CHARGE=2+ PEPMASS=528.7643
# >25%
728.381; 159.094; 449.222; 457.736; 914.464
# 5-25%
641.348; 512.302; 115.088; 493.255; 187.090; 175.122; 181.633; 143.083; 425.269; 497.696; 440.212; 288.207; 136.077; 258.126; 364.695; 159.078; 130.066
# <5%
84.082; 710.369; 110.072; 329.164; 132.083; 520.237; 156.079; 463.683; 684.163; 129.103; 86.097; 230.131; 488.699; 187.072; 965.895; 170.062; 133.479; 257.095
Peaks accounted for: y1 +R (175.122) | y2 +I (288.207) | y3 +H (425.269) | y4 +S (512.302) | y5 +E (641.348) | y6 +S (728.381) | y6^2 (364.695) | y7 +W (914.464) | y7^2 (457.736) | y8^2 +A (493.255) | b2 +AA (143.083) | b3 +W (329.164) | y6-18 (710.369) | y7-17^2 (449.222) | a2 (115.088) | int AW-28 (230.131) | int AW (258.126) | imm(L/I) (86.097) | imm(H) (110.072) | imm(W) (159.094)
Peptide call: AAWSESHIR
Estimated probability: 0.99
Not ruled out: n/a
Modified residues: none | Chemical formula: C46H69N15O14 | Precursor error: -0.8 ppm | Explained intensity: 81% | Cleavages seen: 8 of 8 | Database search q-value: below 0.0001 | Order not fixed by the main ion series: none

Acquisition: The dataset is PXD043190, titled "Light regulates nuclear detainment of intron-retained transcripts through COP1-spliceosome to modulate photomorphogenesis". The sample was obtained from Arabidopsis thaliana. Enzymatic digestion was performed using trypsin. MS/MS on Orbitrap Fusion, fragmentation by HCD.